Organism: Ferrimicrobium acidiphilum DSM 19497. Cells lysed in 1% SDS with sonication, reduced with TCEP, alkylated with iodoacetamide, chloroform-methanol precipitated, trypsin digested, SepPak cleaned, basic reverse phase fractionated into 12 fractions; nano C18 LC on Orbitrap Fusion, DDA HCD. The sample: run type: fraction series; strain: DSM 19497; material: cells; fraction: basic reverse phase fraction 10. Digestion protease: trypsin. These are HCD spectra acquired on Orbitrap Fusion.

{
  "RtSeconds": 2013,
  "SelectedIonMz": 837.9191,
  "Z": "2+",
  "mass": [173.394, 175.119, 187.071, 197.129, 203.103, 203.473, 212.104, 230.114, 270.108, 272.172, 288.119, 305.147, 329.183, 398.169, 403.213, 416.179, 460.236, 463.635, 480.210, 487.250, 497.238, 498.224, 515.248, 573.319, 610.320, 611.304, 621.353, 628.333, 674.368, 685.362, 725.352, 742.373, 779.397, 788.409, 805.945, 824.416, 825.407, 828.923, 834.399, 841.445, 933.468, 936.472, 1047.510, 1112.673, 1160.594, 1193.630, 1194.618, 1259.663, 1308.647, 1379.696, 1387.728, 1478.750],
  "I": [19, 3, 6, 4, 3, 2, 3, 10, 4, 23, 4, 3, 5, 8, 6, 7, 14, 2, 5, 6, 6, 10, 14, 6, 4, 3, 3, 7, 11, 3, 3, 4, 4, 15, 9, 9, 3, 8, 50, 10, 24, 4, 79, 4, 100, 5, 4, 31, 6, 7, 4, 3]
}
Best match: GETQVLNVC(+57.02)TLGMPR (high)
Elemental formula: C69H119N21O23S2; Mass error: +0.4 ppm; Backbone bonds with an ion: 13 of 14; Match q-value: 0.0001; Measured neutral mass: 1673.824 Da; Stretches of unproven order: G1-E2
Peak identities: 1160.594 (y10), 1047.510 (y9), 834.399 (y7), 1259.663 (y11), 933.468 (y8), 272.172 (y2), 460.236 (y4), 515.248 (b5), 674.368 (y6), 498.224 (b5-NH3), 841.445 (b8), 230.114 (internal TQ), 824.416 (b8-NH3), 828.923 (p-H2O(2+)), 398.169 (b4-H2O), 628.333 (b6), 416.179 (b4), 497.238 (b5-H2O), 487.250 (a5), 403.213 (y3), 573.319 (y5), 187.071 (b2), 329.183 (internal TQV), 610.320 (b6-H2O), 1387.728 (y12), 288.119 (b3), 270.108 (b3-H2O), 742.373 (b7), 611.304 (b6-NH3), 212.104 (internal TQ-H2O), 725.352 (b7-NH3), 685.362 (y12-H2O(2+)), 175.119 (y1)